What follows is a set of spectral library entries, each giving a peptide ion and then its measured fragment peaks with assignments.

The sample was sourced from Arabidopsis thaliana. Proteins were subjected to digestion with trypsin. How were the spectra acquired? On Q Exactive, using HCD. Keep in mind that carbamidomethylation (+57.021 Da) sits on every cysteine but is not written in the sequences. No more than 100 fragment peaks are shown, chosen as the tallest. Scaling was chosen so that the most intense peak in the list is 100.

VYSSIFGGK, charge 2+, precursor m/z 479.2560
mz 102.055 intensity 7.1,
mz 104.053 intensity 17.8,
mz 110.072 intensity 7.4,
mz 120.081 intensity 63.3 <immonium F>,
mz 129.103 intensity 18.6 <y1-H2O>,
mz 130.087 intensity 9.4 <y1-NH3>,
mz 132.102 intensity 4.1,
mz 133.061 intensity 6.2,
mz 136.076 intensity 62.1 <immonium Y>,
mz 143.119 intensity 6.0,
mz 147.113 intensity 18.5 <y1>,
mz 155.118 intensity 12.2,
mz 156.077 intensity 5.0,
mz 159.077 intensity 3.8,
mz 166.087 intensity 48.8,
mz 169.098 intensity 12.8,
mz 169.134 intensity 2.9,
mz 173.129 intensity 10.2,
mz 173.431 intensity 5.2,
mz 175.119 intensity 7.4,
mz 183.077 intensity 3.3,
mz 185.129 intensity 3.2,
mz 185.165 intensity 42.8,
mz 186.124 intensity 5.1 <y2-H2O>,
mz 187.108 intensity 13.8 <y2-NH3>,
mz 187.144 intensity 6.2,
mz 191.118 intensity 12.4,
mz 197.129 intensity 8.0,
mz 199.181 intensity 12.9,
mz 201.090 intensity 4.1,
mz 201.124 intensity 11.4,
mz 203.122 intensity 24.7,
mz 204.136 intensity 6.3 <y2>,
mz 213.160 intensity 34.4,
mz 214.119 intensity 8.2,
mz 215.105 intensity 8.0,
mz 215.140 intensity 81.2,
mz 219.114 intensity 7.0,
mz 219.134 intensity 3.2,
mz 219.151 intensity 3.3,
mz 227.176 intensity 4.8,
mz 228.135 intensity 5.0,
mz 231.116 intensity 21.7,
mz 233.129 intensity 4.5,
mz 233.167 intensity 11.0,
mz 234.145 intensity 4.8,
mz 235.145 intensity 30.6 <a2>,
mz 237.124 intensity 51.8,
mz 243.134 intensity 100.0,
mz 244.094 intensity 5.6,
mz 247.147 intensity 3.9,
mz 249.126 intensity 42.0,
mz 251.151 intensity 3.1,
mz 254.151 intensity 4.6,
mz 258.146 intensity 4.2,
mz 260.197 intensity 8.8,
mz 261.127 intensity 3.2,
mz 261.157 intensity 26.0 <y3>,
mz 263.088 intensity 2.9,
mz 263.141 intensity 3.9 <b2>,
mz 267.135 intensity 41.8,
mz 269.161 intensity 2.8,
mz 270.145 intensity 7.6,
mz 275.172 intensity 3.1,
mz 306.219 intensity 9.3,
mz 314.172 intensity 15.2,
mz 315.170 intensity 2.9,
mz 327.203 intensity 5.3,
mz 338.144 intensity 3.4,
mz 348.153 intensity 3.6,
mz 359.271 intensity 5.0,
mz 369.177 intensity 3.4,
mz 383.203 intensity 2.8,
mz 400.230 intensity 11.8,
mz 408.226 intensity 22.6 <y4>,
mz 451.227 intensity 3.3,
mz 473.309 intensity 6.4,
mz 485.269 intensity 3.1,
mz 488.309 intensity 4.7,
mz 521.312 intensity 4.5 <y5>,
mz 529.273 intensity 3.2,
mz 572.286 intensity 6.8,
mz 576.311 intensity 4.4,
mz 582.286 intensity 4.0,
mz 583.277 intensity 2.8,
mz 586.285 intensity 3.3,
mz 586.393 intensity 5.4,
mz 600.296 intensity 5.7,
mz 601.405 intensity 3.6,
mz 608.341 intensity 5.4 <y6>,
mz 642.352 intensity 7.1,
mz 687.310 intensity 7.1,
mz 689.401 intensity 3.7,
mz 695.374 intensity 28.5 <y7>,
mz 716.402 intensity 3.6,
mz 741.427 intensity 7.0,
mz 744.464 intensity 14.7,
mz 841.481 intensity 3.9,
mz 858.438 intensity 8.1 <y8>,
mz 859.490 intensity 19.6
Confidence: 99%

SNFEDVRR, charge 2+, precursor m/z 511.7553
mz 101.071 intensity 6.4,
mz 110.072 intensity 28.6,
mz 112.087 intensity 17.2 <immonium R-NH3>,
mz 115.050 intensity 13.0,
mz 120.081 intensity 40.3 <immonium F>,
mz 126.091 intensity 15.7,
mz 129.103 intensity 33.6,
mz 130.087 intensity 4.9,
mz 131.082 intensity 20.5,
mz 133.043 intensity 10.4,
mz 136.076 intensity 22.8,
mz 143.082 intensity 6.9,
mz 147.076 intensity 5.6,
mz 147.114 intensity 20.4,
mz 156.077 intensity 54.7,
mz 157.061 intensity 27.2,
mz 158.092 intensity 4.7 <y1-NH3>,
mz 159.076 intensity 13.9,
mz 173.128 intensity 15.2,
mz 173.423 intensity 28.4,
mz 173.441 intensity 8.1,
mz 174.088 intensity 11.6 <a2>,
mz 175.119 intensity 100.0 <y1>,
mz 185.056 intensity 17.6 <b2-NH3>,
mz 187.108 intensity 5.4,
mz 187.144 intensity 28.9,
mz 199.181 intensity 15.5,
mz 201.123 intensity 5.4,
mz 202.083 intensity 87.9 <b2>,
mz 212.103 intensity 4.8,
mz 213.088 intensity 16.7,
mz 214.155 intensity 10.4,
mz 215.138 intensity 6.2,
mz 215.648 intensity 58.7,
mz 230.114 intensity 50.8,
mz 251.149 intensity 11.3,
mz 269.160 intensity 20.6,
mz 271.140 intensity 5.6,
mz 273.162 intensity 19.5 <y4++>,
mz 274.187 intensity 18.3,
mz 276.165 intensity 5.9,
mz 296.171 intensity 5.8,
mz 304.129 intensity 26.1,
mz 310.139 intensity 10.3,
mz 314.196 intensity 6.3 <y2-NH3>,
mz 337.685 intensity 6.6 <y5++>,
mz 338.228 intensity 5.6,
mz 341.218 intensity 11.5,
mz 349.152 intensity 15.9 <b3>,
mz 370.258 intensity 11.1,
mz 392.151 intensity 5.8,
mz 402.710 intensity 10.8 <y6-NH3++>,
mz 411.219 intensity 24.4 <y6++>,
mz 413.264 intensity 18.5 <y3-NH3>,
mz 430.289 intensity 24.5 <y3>,
mz 433.175 intensity 6.5,
mz 451.215 intensity 11.8,
mz 459.725 intensity 15.9 <y7-NH3++>,
mz 468.240 intensity 25.7 <y7++>,
mz 473.726 intensity 13.4,
mz 483.307 intensity 23.0,
mz 493.294 intensity 29.9,
mz 494.290 intensity 29.7,
mz 496.747 intensity 5.5,
mz 502.237 intensity 18.8,
mz 502.746 intensity 28.1 <prec-H2O++>,
mz 503.241 intensity 34.2 <prec-NH3++>,
mz 519.282 intensity 6.2,
mz 528.290 intensity 42.2 <y4-NH3>,
mz 529.286 intensity 11.9,
mz 534.252 intensity 5.6,
mz 545.319 intensity 6.5 <y4>,
mz 569.303 intensity 5.1,
mz 574.315 intensity 5.7,
mz 593.220 intensity 4.8 <b5>,
mz 607.325 intensity 6.0,
mz 634.316 intensity 15.3,
mz 651.315 intensity 11.9,
mz 652.319 intensity 19.4,
mz 657.336 intensity 39.0 <y5-NH3>,
mz 674.361 intensity 10.7 <y5>,
mz 679.306 intensity 6.6,
mz 705.376 intensity 12.5,
mz 733.389 intensity 14.7,
mz 761.388 intensity 6.2,
mz 767.455 intensity 5.0,
mz 776.397 intensity 5.9,
mz 787.389 intensity 5.6,
mz 792.405 intensity 6.5,
mz 793.406 intensity 11.7,
mz 794.394 intensity 10.2,
mz 795.384 intensity 4.7,
mz 804.410 intensity 38.6 <y6-NH3>,
mz 807.429 intensity 13.9,
mz 820.383 intensity 6.5,
mz 821.411 intensity 14.0,
mz 848.392 intensity 17.8 <b7>,
mz 849.385 intensity 5.7,
mz 866.411 intensity 22.9,
mz 893.422 intensity 5.5
Confidence: 99%